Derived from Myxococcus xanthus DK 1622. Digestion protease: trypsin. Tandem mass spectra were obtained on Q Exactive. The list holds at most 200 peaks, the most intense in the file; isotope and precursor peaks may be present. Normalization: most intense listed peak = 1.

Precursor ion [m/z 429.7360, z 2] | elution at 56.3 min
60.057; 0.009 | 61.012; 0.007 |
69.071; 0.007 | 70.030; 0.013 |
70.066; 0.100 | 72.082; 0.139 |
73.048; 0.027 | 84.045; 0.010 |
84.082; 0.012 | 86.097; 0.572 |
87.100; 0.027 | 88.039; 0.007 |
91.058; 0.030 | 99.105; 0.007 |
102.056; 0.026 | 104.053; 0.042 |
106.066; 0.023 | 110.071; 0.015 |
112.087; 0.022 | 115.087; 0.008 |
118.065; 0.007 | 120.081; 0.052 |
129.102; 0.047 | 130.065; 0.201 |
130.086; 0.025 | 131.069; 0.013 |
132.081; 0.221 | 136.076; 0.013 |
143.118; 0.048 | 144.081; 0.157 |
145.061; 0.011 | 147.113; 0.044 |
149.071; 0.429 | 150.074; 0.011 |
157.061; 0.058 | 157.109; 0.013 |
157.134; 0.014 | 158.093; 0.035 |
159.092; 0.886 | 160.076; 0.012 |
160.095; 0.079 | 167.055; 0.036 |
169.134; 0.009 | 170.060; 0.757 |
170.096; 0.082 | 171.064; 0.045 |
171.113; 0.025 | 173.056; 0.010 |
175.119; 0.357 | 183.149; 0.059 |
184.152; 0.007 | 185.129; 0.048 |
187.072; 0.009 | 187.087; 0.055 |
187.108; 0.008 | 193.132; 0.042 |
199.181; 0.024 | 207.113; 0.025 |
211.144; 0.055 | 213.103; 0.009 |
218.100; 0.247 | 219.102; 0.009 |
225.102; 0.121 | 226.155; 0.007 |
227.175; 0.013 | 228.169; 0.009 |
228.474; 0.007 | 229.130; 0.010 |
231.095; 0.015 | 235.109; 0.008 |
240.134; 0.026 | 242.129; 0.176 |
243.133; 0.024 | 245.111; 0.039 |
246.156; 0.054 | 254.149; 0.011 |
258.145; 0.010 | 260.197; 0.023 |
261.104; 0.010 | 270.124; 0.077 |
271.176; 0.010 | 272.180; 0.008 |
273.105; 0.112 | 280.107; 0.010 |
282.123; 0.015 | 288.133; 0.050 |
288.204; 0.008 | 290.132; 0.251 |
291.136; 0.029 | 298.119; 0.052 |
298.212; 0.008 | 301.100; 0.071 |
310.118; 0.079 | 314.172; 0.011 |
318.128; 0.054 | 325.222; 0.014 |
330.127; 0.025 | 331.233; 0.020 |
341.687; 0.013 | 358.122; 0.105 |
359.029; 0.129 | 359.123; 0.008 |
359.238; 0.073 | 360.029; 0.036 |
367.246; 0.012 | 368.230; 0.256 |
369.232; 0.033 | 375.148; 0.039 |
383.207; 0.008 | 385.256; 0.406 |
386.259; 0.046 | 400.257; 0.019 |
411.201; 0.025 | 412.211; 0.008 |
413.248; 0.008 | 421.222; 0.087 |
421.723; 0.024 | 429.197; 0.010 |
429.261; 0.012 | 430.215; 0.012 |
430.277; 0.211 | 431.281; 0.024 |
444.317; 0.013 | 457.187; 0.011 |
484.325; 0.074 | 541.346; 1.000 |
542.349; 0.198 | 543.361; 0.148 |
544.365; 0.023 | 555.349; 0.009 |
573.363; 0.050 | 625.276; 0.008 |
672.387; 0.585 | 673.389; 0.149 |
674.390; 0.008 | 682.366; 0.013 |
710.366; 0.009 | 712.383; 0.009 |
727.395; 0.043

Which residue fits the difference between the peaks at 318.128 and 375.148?
The gap amounts to 57.020; the matching residue is glycine (G) at residue mass 57.021.

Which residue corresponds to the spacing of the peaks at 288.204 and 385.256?
The separation is 97.052, consistent with proline (P) at residue mass 97.053.

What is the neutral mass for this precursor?
Taking the proton mass 1.00728 off the m/z and then multiplying by 2 gives 857.457 Da.

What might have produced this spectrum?
#1 WMGVPIR (near certain)

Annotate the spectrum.
175.119  y1
288.204  y2
385.256  y3
484.325  y4
541.346  y5
271.176  y5^2+
672.387  y6
318.128  b2
375.148  b3
157.109  y1-18
158.093  y1-17
367.246  y3-18
368.230  y3-17
290.132  a2
421.222  prec-17^2+
183.149  int. PI-28
211.144  int. PI
254.149  int. GVP
70.066  P immonium
72.082  V immonium
86.097  L/I immonium
104.053  M immonium
112.087  R-17 immonium
159.092  W immonium
87.100  L/I immonium iso1
160.095  W immonium iso1
184.152  int. PI-28 iso1
291.136  a2 iso1
369.232  y3-17 iso1
386.259  y3 iso1
421.723  prec-17^2+ iso1
542.349  y5 iso1
673.389  y6 iso1
674.390  y6 iso2

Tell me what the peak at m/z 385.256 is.
m/z 385.256, ion y3, the last 3 residues (PIR), charge 1+.